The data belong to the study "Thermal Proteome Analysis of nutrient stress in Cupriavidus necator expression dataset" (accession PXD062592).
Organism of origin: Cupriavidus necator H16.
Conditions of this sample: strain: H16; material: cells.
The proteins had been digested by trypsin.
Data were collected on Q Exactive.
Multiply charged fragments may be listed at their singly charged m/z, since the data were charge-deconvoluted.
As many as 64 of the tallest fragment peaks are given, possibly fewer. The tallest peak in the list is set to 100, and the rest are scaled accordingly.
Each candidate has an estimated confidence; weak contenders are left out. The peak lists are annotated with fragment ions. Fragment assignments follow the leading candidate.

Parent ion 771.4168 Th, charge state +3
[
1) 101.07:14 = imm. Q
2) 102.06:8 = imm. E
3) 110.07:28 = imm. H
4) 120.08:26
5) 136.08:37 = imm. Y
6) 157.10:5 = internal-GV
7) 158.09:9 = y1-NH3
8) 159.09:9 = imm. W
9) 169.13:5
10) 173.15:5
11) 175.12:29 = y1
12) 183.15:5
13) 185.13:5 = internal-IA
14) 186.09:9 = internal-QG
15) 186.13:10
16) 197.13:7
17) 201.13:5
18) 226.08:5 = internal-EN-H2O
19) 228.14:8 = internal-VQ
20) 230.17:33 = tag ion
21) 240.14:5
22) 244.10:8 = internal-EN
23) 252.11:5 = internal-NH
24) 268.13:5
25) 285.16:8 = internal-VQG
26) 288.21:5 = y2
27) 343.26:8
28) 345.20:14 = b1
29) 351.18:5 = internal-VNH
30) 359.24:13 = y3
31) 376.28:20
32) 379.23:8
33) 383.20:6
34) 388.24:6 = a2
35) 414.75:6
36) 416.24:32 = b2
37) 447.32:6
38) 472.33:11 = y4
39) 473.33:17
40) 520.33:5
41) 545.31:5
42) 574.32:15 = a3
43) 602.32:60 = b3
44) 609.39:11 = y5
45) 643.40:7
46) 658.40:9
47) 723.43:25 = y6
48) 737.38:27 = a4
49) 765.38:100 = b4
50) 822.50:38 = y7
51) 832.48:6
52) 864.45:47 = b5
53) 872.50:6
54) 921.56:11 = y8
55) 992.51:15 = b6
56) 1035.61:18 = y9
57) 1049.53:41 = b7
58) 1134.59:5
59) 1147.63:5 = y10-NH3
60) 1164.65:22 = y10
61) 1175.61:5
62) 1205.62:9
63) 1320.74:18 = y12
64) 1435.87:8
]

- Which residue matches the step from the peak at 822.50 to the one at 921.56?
  The spacing comes out at 99.06. That corresponds to valine (V), residue mass 99.07.

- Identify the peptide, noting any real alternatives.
  [TMT6plex]-DAWYVQGVENVVNHIALR
Est. probability: 99%

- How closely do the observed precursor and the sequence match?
  Theoretical m/z = 771.4165, thus error = +0.4 ppm.

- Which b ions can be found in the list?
  b1, b2, b3, b4, b5, b6 and b7.

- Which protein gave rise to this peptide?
  BON domain-containing protein (H16_B1103, Q0K280), residues 225 to 242.